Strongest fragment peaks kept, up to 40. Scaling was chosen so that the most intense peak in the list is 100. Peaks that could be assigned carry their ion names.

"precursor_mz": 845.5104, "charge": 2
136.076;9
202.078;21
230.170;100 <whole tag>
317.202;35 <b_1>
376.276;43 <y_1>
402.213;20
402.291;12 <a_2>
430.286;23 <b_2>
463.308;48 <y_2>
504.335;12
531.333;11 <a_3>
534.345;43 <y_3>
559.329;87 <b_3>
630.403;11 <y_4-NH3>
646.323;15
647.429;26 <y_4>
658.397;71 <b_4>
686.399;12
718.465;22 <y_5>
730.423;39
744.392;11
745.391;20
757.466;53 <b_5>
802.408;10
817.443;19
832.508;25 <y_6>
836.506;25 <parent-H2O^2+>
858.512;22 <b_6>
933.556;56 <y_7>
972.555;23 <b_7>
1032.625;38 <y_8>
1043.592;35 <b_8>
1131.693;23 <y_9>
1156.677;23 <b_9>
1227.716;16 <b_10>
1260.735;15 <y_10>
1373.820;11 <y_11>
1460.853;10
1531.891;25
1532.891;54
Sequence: (tmt)-SLEVVTNALASK(tmt)
Confidence: very high, 99%
Modified residues: a TMT 6/10/11-plex tag on the N-terminus and a TMT 6/10/11-plex tag on K12
Formula: C69[13C]8H134N16[15N]2O23
Monoisotopic mass: 1689.0078 Da
Error: -0.9 ppm
Share of listed intensity explained: 76%
Bonds covered: 11 of 11
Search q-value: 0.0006
Measured neutral mass: 1689.006 Da

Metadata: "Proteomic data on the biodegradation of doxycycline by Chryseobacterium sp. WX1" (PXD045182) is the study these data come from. The sample is from Chryseobacterium sp. P567. Recorded for this sample: strain: WX1; material: cells; time: 24 h; medium: doxycycline degradation medium. Proteins were proteolysed with trypsin. Recorded with HCD fragmentation (instrument: Orbitrap Exploris 480).